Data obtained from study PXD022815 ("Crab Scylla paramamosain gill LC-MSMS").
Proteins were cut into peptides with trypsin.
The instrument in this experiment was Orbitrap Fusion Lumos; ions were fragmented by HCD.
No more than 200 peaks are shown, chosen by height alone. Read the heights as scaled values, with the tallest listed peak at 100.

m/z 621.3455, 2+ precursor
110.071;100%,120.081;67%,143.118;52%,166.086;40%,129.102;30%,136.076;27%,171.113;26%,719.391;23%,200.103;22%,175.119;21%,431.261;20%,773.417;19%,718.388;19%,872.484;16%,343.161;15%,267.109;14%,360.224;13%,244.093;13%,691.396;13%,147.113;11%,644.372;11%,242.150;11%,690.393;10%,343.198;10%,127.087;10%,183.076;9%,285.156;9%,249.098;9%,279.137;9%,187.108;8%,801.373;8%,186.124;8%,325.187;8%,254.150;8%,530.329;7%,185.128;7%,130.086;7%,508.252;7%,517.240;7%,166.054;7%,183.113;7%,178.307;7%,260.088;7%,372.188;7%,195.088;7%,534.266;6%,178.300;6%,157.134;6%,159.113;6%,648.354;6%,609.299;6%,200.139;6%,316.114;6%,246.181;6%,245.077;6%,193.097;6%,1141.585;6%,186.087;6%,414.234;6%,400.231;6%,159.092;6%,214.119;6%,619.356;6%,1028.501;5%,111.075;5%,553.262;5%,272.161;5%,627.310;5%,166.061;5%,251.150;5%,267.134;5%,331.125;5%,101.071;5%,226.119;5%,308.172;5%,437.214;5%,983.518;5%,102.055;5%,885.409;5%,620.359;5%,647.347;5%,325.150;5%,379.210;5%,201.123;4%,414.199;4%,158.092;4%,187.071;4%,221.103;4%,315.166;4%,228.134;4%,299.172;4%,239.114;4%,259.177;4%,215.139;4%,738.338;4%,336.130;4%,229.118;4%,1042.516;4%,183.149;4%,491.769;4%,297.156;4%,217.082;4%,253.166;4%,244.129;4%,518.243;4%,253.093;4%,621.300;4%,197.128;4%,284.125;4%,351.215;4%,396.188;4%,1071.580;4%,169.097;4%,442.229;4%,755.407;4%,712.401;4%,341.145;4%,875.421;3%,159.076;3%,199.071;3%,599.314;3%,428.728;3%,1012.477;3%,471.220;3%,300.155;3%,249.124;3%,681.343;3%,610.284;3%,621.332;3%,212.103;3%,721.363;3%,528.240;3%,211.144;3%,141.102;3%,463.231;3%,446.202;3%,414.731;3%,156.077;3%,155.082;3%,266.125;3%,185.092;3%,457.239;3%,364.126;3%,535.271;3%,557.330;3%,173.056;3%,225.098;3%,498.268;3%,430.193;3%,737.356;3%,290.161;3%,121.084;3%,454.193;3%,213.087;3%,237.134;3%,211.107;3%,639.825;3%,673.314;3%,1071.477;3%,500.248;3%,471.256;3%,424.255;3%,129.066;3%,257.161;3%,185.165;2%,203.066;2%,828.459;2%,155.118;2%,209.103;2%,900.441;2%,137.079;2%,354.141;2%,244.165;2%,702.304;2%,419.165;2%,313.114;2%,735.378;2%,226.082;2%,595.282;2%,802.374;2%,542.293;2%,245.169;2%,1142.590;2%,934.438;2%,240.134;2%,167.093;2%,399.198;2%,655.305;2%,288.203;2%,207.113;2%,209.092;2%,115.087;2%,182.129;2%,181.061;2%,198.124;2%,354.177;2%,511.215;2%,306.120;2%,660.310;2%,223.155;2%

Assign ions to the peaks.
| m/z | ion |
|---|---|
| 147.113 | y1 +K |
| 246.181 | y2 +V |
| 360.224 | y3 +N |
| 431.261 | y4 +A |
| 530.329 | y5 +V |
| 644.372 | y6 +N |
| 773.417 | y7 +E |
| 872.484 | y8 +V |
| 1071.580 | y10 +AQ |
| 171.113 | b2 +GI |
| 242.150 | b3 +A |
| 129.102 | y1-H2O |
| 130.086 | y1-NH3 |
| 343.198 | y3-NH3 |
| 414.234 | y4-NH3 |
| 755.407 | y7-H2O |
| 983.518 | y9-NH3 |
| 491.769 | y9-H2O++ |
| 143.118 | a2 |
| 285.156 | internal NVA |
| 299.172 | internal AQV |
| 325.150 | internal VEN-H2O |
| 343.161 | internal VEN |
| 399.198 | internal NVAN |
| 414.199 | internal ENVA |
| 442.229 | internal VENV |
| 471.220 | internal QVEN |
| 101.071 | Imm-Q |
| 102.055 | Imm-E |

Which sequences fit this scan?
GIAQVENVANVK (prob. 0.99)